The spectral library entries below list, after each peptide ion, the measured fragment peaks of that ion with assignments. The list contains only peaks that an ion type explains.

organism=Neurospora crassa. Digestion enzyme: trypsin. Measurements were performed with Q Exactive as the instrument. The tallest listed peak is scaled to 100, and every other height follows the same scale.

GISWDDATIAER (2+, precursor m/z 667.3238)
143.1180; 100 (a(2))
159.0920; 72 (imm W)
171.1130; 37 (b(2))
175.1190; 86 (y(1))
240.1350; 15 (b(3)-18)
375.1990; 19 (y(3))
589.3330; 24 (y(5))
660.3710; 55 (y(6))
775.3950; 53 (y(7))
890.4220; 91 (y(8))
1076.5010; 18 (y(9))
1163.5300; 27 (y(10))
How sure: firm, 99%

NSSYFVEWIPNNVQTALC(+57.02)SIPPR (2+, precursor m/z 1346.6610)
120.0810; 17 (imm F)
136.0760; 20 (imm Y)
159.0920; 14 (imm W)
175.1190; 26 (y(1))
202.0820; 21 (b(2))
247.1450; 10 (internal FV)
251.1040; 4 (internal SY)
271.1040; 24 (b(3)-18)
272.1730; 9 (y(2))
283.1450; 5 (internal YF-28)
311.1380; 10 (internal YF)
316.1280; 10 (internal EW)
352.1970; 8 (y(3)-17)
369.2250; 90 (y(3))
376.1860; 11 (internal FVE)
380.1600; 5 (internal SYF-18)
398.1700; 10 (internal SYF)
415.1960; 5 (internal VEW)
425.2120; 9 (internal PNNV)
434.1680; 23 (b(4)-18)
485.2010; 9 (internal SSYF)
582.2230; 10 (b(5)-17)
599.2440; 12 (b(5))
680.3010; 10 (b(6)-18)
681.2920; 12 (b(6)-17)
729.3700; 11 (y(6))
810.3270; 13 (b(7)-17)
842.4560; 9 (y(7))
913.4980; 8 (y(8))
996.4010; 5 (b(8)-17)
1013.4300; 5 (b(8))
1142.5940; 8 (y(10))
1566.8090; 100 (y(14))
1679.8760; 11 (y(15))
How sure: firm, 99%